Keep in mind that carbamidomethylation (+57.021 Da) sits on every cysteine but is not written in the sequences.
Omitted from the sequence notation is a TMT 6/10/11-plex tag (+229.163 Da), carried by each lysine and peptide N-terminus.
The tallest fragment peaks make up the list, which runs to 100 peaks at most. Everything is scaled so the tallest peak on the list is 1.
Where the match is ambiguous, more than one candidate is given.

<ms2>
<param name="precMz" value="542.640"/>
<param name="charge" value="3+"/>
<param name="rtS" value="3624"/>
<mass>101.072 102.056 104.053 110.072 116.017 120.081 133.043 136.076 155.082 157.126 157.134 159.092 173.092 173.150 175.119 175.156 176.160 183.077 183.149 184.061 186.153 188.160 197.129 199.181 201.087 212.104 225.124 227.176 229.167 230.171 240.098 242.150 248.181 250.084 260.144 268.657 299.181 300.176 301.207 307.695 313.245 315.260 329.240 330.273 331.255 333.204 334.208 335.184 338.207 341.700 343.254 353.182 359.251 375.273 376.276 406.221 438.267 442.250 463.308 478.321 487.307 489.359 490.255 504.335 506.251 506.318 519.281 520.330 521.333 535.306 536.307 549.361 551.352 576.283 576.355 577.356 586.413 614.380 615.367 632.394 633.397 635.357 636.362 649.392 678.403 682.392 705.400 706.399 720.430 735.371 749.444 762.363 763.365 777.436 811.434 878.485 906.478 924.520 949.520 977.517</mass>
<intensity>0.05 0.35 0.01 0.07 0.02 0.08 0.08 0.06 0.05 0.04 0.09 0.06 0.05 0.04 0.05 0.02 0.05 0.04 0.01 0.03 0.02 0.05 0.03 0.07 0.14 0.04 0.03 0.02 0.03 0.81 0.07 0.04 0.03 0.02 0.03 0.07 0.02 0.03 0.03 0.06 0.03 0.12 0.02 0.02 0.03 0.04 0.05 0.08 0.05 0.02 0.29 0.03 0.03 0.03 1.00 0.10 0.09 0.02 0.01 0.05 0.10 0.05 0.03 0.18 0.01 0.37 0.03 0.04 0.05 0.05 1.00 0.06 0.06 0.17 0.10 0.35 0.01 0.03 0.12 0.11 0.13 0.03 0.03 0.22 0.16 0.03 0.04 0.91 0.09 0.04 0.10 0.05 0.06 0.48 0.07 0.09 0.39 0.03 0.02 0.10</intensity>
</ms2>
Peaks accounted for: 376.276 = y1 | 536.307 = y2 | 268.657 = y2(2+) | 649.392 = y3 | 720.430 = y4 | 343.254 = b1 | 506.318 = b2 | 577.356 = b3 | 706.399 = b4 | 777.436 = b5 | 906.478 = b6 | 977.517 = b7 | 359.251 = y1-17 | 519.281 = y2-17 | 260.144 = y2-17(2+) | 315.260 = a1 | 478.321 = a2 | 549.361 = a3 | 678.403 = a4 | 749.444 = a5 | 878.485 = a6 | 949.520 = a7 | 173.092 = AE-28 internal | 183.077 = AE-18 internal | 201.087 = AE internal | 102.056 = imm E | 133.043 = imm C(cam) | 136.076 = imm Y | 230.171 = intact tag
Interpretation: LYAEAEALCK
Estimated confidence: almost certain
Formula: C67[13C]8H122N14[15N]2O21S
Matched intensity: 68%
Backbone bonds with an ion: 9 of 9
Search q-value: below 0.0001
Protein's organism: Mus musculus
Order taken from the database: none

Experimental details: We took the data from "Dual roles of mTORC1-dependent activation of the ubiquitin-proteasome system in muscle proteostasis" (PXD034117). Sampled organism(s): Mus musculus. Conditions of this sample: material: skeletal muscle. Digestion enzyme: trypsin. Measured on Q Exactive HF.